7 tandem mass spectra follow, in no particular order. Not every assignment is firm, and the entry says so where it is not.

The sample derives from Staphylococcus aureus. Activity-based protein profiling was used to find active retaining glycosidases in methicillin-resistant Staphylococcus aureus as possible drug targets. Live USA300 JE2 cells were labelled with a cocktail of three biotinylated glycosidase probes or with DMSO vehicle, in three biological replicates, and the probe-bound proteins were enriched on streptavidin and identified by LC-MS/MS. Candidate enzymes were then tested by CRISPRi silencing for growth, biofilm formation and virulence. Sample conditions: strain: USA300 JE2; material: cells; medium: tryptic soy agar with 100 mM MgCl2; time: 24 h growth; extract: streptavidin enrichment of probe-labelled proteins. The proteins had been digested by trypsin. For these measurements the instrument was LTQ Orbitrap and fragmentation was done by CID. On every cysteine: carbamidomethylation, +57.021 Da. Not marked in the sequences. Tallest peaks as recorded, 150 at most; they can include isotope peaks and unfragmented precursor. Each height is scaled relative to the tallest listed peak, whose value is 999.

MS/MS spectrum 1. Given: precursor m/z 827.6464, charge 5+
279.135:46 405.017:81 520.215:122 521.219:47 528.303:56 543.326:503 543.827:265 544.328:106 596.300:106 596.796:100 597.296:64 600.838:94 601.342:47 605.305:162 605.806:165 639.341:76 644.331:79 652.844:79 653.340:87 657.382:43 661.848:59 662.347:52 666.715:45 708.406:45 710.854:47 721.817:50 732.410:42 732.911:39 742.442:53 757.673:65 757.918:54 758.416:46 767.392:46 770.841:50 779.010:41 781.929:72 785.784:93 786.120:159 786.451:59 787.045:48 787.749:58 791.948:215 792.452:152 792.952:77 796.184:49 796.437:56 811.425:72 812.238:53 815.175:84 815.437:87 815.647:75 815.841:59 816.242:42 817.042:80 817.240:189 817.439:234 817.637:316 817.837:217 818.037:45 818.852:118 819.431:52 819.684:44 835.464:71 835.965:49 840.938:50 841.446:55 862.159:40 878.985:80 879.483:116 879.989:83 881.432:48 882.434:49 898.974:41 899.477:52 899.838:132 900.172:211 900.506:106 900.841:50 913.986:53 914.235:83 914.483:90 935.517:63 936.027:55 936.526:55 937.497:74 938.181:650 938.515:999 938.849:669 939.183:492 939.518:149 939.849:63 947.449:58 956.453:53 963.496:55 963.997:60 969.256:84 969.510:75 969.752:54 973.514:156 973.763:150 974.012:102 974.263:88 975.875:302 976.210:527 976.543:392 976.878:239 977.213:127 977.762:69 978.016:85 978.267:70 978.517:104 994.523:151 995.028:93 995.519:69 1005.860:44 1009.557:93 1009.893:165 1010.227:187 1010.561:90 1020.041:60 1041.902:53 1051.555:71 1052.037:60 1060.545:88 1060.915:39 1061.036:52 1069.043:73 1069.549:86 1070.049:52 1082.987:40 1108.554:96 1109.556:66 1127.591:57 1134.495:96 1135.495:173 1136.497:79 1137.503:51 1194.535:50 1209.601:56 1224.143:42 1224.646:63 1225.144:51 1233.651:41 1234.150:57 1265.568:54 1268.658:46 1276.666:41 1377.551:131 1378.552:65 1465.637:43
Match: IITHPNFNGNTLDNDIMLIKLSSPATLN(deam)SRVATVSLPR
Estimated confidence: 90%
Other possibilities: none close
Mods: deamidation on N28 | Theoretical neutral mass: 4133.1943 Da
Assigned peaks:
- y15+++, 528.303
- y10++, 543.326
- y10++ isotope, 543.827
- y10++ 2nd isotope, 544.328
- b11-H2O++, 596.300
- b11-H2O++ isotope, 596.796
- b11-H2O++ 2nd isotope, 597.296
- y11++, 600.838
- y11++ isotope, 601.342
- b11++, 605.305
- b11++ isotope, 605.806
- b12-H2O++, 652.844
- b12-NH3++, 653.340
- y12++, 657.382
- b12++, 661.848
- b12++ isotope, 662.347
- y19+++, 666.715
- b13-NH3++, 710.854
- y22+++, 785.784
- y22+++ isotope, 786.120
- y22+++ 2nd isotope, 786.451
- y15++, 791.948
- y15++ isotope, 792.452
- y15++ 2nd isotope, 792.952
- y16++, 835.464
- y16++ isotope, 835.965
- y17++, 878.985
- y17++ isotope, 879.483
- y17++ 2nd isotope, 879.989
- b16-H2O++, 881.432
- y25+++, 899.838
- y25+++ isotope, 900.172
- y25+++ 2nd isotope, 900.506
- y25+++ 3rd isotope, 900.841
- y18++, 935.517
- b8, 937.497
- y26+++, 938.181
- y26+++ isotope, 938.515
- y26+++ 2nd isotope, 938.849
- y26+++ 3rd isotope, 939.183
- b17-NH3++, 947.449
- y27+++, 975.875
- y27+++ isotope, 976.210
- y27+++ 2nd isotope, 976.543
- y27+++ 3rd isotope, 976.878
- y28+++, 1009.557
- y28+++ isotope, 1009.893
- y28+++ 2nd isotope, 1010.227
- y28+++ 3rd isotope, 1010.561
- b19++, 1069.043
- b19++ isotope, 1069.549
- b19++ 2nd isotope, 1070.049
- b10, 1108.554
- b10 isotope, 1109.556
- b11, 1209.601
- b22-H2O++, 1224.143
- b22-H2O++ isotope, 1224.646
- b22-H2O++ 2nd isotope, 1225.144
- b23++, 1276.666

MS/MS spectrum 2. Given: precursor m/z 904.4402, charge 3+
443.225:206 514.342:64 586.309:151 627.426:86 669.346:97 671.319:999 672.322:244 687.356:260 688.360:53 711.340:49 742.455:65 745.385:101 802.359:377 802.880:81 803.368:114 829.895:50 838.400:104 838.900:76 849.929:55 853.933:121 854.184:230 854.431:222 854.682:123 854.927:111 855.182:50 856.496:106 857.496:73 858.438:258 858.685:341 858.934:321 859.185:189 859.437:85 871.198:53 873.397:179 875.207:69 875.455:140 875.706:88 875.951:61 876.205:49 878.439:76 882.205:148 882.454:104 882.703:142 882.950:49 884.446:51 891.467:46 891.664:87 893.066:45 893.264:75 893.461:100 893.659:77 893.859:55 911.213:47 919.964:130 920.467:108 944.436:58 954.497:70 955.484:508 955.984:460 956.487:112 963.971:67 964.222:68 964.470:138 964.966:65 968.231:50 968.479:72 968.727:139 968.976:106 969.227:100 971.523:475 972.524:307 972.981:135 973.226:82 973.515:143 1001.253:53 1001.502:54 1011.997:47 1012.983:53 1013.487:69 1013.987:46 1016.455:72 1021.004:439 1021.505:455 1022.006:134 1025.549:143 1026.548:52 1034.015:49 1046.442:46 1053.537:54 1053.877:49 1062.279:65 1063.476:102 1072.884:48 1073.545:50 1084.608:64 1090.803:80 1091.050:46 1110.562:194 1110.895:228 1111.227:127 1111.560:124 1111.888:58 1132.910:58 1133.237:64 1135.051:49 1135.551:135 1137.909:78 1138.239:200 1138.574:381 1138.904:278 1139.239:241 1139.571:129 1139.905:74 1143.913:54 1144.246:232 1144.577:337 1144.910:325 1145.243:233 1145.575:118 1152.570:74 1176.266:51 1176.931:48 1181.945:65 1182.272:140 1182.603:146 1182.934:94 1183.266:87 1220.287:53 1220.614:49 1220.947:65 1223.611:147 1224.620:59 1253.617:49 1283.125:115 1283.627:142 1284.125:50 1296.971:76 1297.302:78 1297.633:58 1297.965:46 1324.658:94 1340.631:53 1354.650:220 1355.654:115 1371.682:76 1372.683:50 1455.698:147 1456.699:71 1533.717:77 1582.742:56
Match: ETEIITPQISQMPVEAAAMPMPQAQ
Estimated confidence: 90%
Other possibilities: none close
Mods: none | Theoretical neutral mass: 2710.3016 Da | Termini: one end was not made by the enzyme
Assigned peaks:
- y4, 443.225
- b5, 586.309
- b6-H2O, 669.346
- y6, 671.319
- y6 isotope, 672.322
- b6, 687.356
- b6 isotope, 688.360
- y7, 802.359
- y7 isotope, 803.368
- y8, 873.397
- y9, 944.436
- b9, 1025.549
- b9 isotope, 1026.548
- b11-NH3, 1223.611
- b11-NH3 isotope, 1224.620
- y13, 1340.631
- b12-NH3, 1354.650
- b12-NH3 isotope, 1355.654
- b12, 1371.682
- b12 isotope, 1372.683

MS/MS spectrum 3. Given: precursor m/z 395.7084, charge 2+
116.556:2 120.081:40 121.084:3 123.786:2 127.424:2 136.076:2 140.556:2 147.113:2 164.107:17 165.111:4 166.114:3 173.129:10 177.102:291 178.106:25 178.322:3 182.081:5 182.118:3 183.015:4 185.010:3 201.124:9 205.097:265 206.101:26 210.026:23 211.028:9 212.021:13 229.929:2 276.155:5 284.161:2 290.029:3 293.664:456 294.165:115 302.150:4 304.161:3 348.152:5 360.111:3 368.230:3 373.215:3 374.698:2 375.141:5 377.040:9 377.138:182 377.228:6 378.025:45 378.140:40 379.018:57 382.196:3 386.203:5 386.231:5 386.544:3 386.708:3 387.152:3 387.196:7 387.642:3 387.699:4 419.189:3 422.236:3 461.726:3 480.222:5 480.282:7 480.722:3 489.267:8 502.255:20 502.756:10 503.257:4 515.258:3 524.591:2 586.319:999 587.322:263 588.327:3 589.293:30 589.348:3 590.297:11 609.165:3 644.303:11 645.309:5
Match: GFPNVEK
Estimated confidence: 30%
Other possibilities: something else (confidence 70%)
Assigned peaks:
- Imm-F, 120.081
- Imm-F isotope, 121.084
- y1, 147.113
- a2, 177.102
- a2 isotope, 178.106
- b2, 205.097
- b2 isotope, 206.101
- y2, 276.155
- y5++, 293.664
- y5++ isotope, 294.165
- b3, 302.150
- precursor-NH3++, 387.196
- precursor-NH3++ isotope, 387.699
- y4, 489.267
- b5, 515.258
- y5, 586.319
- y5 isotope, 587.322
- y5 2nd isotope, 588.327
- b6, 644.303
- b6 isotope, 645.309

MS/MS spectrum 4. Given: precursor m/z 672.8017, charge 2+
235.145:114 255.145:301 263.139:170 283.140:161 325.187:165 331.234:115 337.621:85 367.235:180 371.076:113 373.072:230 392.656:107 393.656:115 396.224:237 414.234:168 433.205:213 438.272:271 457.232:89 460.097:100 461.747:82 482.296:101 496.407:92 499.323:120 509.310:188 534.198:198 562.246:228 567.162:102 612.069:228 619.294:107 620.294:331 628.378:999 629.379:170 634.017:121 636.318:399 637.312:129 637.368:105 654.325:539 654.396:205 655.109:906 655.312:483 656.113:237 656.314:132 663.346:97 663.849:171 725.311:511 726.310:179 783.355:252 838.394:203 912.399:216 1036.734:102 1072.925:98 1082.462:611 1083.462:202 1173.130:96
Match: VYDELYEN(deam)GNK
Estimated confidence: 60%
Other possibilities: VYDELYENGN(deam)K (confidence 30%)
Assigned peaks (best match):
- a2, 235.145
- b2, 263.139
- y4, 433.205
- y5, 562.246
- b5, 620.294
- y6, 725.311
- y6 isotope, 726.310
- b6, 783.355
- y7, 838.394
- b7, 912.399
- y9, 1082.462
- y9 isotope, 1083.462

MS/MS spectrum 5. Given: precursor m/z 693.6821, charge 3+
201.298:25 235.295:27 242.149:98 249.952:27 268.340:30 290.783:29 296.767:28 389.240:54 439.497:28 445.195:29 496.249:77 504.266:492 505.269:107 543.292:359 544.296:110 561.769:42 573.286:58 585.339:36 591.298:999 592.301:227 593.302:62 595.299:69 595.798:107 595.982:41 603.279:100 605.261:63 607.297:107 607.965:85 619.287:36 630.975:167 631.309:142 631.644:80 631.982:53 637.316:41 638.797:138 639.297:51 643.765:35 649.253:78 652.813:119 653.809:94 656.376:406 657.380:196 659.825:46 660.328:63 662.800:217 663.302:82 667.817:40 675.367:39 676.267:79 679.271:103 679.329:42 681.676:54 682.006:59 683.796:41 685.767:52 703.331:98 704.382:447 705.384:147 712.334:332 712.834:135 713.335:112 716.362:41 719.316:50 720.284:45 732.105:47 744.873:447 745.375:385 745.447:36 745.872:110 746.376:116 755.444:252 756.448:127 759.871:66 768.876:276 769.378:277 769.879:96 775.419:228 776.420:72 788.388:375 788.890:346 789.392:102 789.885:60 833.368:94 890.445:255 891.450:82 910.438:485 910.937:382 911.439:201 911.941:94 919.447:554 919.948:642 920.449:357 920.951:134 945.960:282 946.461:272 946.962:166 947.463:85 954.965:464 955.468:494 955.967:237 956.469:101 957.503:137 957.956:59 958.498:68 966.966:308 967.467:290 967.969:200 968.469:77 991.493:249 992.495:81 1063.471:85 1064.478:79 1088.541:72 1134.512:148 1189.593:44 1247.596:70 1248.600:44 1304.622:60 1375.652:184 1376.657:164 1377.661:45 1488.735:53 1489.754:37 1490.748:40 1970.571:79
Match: AVAPGFIVSDMTDALSDELK
Estimated confidence: 99%
Other possibilities: none close
Mods: none | Theoretical neutral mass: 2078.0242 Da | Termini: one end was not made by the enzyme
Assigned peaks:
- b3, 242.149
- y3, 389.240
- internal-LSDE, 445.195
- y9++, 496.249
- y4, 504.266
- y4 isotope, 505.269
- b6, 543.292
- b6 isotope, 544.296
- y10++, 561.769
- y5-H2O, 573.286
- y5, 591.298
- y5 isotope, 592.301
- y5 2nd isotope, 593.302
- y11++, 619.287
- b7, 656.376
- b7 isotope, 657.380
- y12++, 662.800
- y12++ isotope, 663.302
- y13-H2O++, 703.331
- y6, 704.382
- y6 isotope, 705.384
- y13++, 712.334
- y13++ isotope, 712.834
- y13++ 2nd isotope, 713.335
- b8, 755.444
- b8 isotope, 756.448
- y14-H2O++, 759.871
- y14++, 768.876
- y14++ isotope, 769.378
- y14++ 2nd isotope, 769.879
- y7, 775.419
- y7 isotope, 776.420
- y8, 890.445
- y8 isotope, 891.450
- y17-H2O++, 910.438
- y17-H2O++ isotope, 910.937
- y17-H2O++ 2nd isotope, 911.439
- y17-H2O++ 3rd isotope, 911.941
- y17++, 919.447
- y17++ isotope, 919.948
- y17++ 2nd isotope, 920.449
- y17++ 3rd isotope, 920.951
- y18-H2O++, 945.960
- y18-H2O++ isotope, 946.461
- y18-H2O++ 2nd isotope, 946.962
- y18-H2O++ 3rd isotope, 947.463
- y18++, 954.965
- y18++ isotope, 955.468
- y18++ 2nd isotope, 955.967
- y18++ 3rd isotope, 956.469
- b10, 957.503
- b10 isotope, 958.498
- y9, 991.493
- y9 isotope, 992.495
- b11, 1088.541
- b12, 1189.593
- b13, 1304.622
- b14, 1375.652
- b14 isotope, 1376.657
- b14 2nd isotope, 1377.661
- b15, 1488.735

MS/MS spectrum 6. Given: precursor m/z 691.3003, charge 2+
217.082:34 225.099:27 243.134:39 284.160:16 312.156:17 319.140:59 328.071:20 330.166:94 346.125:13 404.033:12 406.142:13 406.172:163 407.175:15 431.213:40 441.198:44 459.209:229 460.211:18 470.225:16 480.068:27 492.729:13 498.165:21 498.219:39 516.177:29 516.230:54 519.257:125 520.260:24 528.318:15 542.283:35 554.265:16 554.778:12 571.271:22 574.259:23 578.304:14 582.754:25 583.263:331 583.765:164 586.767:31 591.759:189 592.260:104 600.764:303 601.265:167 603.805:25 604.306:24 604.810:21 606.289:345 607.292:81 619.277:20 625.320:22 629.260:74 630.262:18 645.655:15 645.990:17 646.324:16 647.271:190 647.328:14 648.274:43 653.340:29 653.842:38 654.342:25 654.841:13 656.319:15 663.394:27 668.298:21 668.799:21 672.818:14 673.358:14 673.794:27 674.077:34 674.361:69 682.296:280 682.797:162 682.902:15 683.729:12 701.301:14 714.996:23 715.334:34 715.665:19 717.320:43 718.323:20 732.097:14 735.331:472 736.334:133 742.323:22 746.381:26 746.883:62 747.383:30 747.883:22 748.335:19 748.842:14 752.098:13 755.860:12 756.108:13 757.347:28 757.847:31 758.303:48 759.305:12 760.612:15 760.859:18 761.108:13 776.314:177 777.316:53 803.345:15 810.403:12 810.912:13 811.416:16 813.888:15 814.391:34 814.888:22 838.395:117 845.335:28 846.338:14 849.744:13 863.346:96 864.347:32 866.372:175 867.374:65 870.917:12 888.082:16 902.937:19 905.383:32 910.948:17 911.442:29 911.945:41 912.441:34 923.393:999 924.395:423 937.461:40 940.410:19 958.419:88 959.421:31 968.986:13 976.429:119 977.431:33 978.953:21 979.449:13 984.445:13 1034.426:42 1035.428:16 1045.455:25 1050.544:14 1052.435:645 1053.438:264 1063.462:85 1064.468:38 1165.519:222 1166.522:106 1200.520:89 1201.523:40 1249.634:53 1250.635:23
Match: TDIEGMESLSHY
Estimated confidence: 99%
Other possibilities: none close
Mods: none | Theoretical neutral mass: 1380.5867 Da | Termini: one end was not made by the enzyme
Assigned peaks:
- b2, 217.082
- internal-SH, 225.099
- internal-IE, 243.134
- b3-H2O, 312.156
- y2, 319.140
- b3, 330.166
- y3, 406.172
- y3 isotope, 407.175
- a4, 431.213
- b4-H2O, 441.198
- b4, 459.209
- b4 isotope, 460.211
- b5-H2O, 498.219
- b5, 516.230
- y4, 519.257
- y4 isotope, 520.260
- y10-H2O++, 574.259
- y10++, 583.263
- y10++ isotope, 583.765
- b11-H2O++, 591.759
- b11-H2O++ isotope, 592.260
- b11++, 600.764
- b11++ isotope, 601.265
- y5, 606.289
- y5 isotope, 607.292
- a6, 619.277
- b6-H2O, 629.260
- b6-H2O isotope, 630.262
- b6, 647.271
- b6 isotope, 648.274
- precursor-H2O++, 682.296
- precursor-H2O++ isotope, 682.797
- y6-H2O, 717.320
- y6-H2O isotope, 718.323
- y6, 735.331
- y6 isotope, 736.334
- b7-H2O, 758.303
- b7-H2O isotope, 759.305
- b7, 776.314
- b7 isotope, 777.316
- b8-H2O, 845.335
- b8-H2O isotope, 846.338
- b8, 863.346
- b8 isotope, 864.347
- y7, 866.372
- y7 isotope, 867.374
- y8-H2O, 905.383
- y8, 923.393
- y8 isotope, 924.395
- b9-H2O, 958.419
- b9-H2O isotope, 959.421
- b9, 976.429
- b9 isotope, 977.431
- y9-H2O, 1034.426
- y9-H2O isotope, 1035.428
- b10-H2O, 1045.455
- y9, 1052.435
- y9 isotope, 1053.438
- b10, 1063.462
- b10 isotope, 1064.468
- y10, 1165.519
- y10 isotope, 1166.522
- b11, 1200.520
- b11 isotope, 1201.523

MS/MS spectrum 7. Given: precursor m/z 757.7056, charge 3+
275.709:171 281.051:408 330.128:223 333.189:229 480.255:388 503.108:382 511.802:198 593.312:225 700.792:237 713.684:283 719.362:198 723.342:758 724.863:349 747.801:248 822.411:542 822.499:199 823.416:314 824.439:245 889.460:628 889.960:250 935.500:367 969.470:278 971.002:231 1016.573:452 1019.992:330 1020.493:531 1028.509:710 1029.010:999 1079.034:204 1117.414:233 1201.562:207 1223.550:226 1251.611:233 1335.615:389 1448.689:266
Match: DVDYMVVDGEVLIVDQFTGR at M+1
Estimated confidence: 90%
Other possibilities: none close
Mods: none | Theoretical neutral mass: 2269.0936 Da
Assigned peaks:
- b3, 330.128
- y3, 333.189
- y4, 480.255
- y6, 723.342
- y13++, 724.863
- y7, 822.411
- y7 isotope, 823.416
- y16++, 889.460
- y16++ isotope, 889.960
- y8, 935.500
- y17++, 971.002
- y18-NH3++, 1019.992
- y18-NH3++ isotope, 1020.493
- y18++, 1028.509
- y18++ isotope, 1029.010
- b12, 1335.615
- b13, 1448.689